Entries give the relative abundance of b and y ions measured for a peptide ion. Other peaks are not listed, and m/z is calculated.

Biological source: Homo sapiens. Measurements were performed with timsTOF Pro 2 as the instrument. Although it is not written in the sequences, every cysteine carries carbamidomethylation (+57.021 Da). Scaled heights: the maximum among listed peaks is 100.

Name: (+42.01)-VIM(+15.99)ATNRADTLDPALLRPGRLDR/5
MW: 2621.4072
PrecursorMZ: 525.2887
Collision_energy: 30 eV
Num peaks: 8
357.206 59 y6++
403.230 50 y3
435.257 40 y7++
548.341 32 y9++
632.386 100 y11++
680.332 14 b12++
713.405 11 y6
915.472 16 b8

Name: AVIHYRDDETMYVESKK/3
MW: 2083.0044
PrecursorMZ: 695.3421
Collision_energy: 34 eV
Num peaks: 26
275.208 7 y2
362.240 71 y3
428.227 38 b7++
485.741 28 b8++
491.282 46 y4
493.255 46 y8++
550.262 37 b9++
590.351 17 y5
600.786 53 b10++
666.306 23 b11++
750.854 8 y12++
753.414 38 y6
797.372 8 b13++
832.385 67 y13++
884.455 22 y7
900.915 100 y14++
905.409 24 b15++
957.457 6 y15++
970.474 8 b8
985.502 16 y8
1099.517 7 b9
1114.545 7 y9
1200.564 8 b10
1229.572 8 y10
1331.605 14 b11
1344.599 13 y11

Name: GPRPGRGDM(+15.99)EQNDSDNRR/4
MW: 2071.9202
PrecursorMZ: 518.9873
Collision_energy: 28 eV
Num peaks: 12
223.135 49 y3++
324.165 34 y5++
397.207 55 b8++
445.263 33 y3
470.725 59 b9++
502.729 100 y8++
535.246 25 b10++
560.290 22 y4
567.250 50 y9++
599.275 27 b11++
698.281 70 y11++
793.406 37 b8

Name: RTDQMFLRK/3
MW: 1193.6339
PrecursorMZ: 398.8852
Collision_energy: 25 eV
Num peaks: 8
303.214 70 y2
373.183 100 b3
416.298 85 y3
501.242 54 b4
563.366 82 y4
632.282 54 b5
694.407 35 y5
779.350 30 b6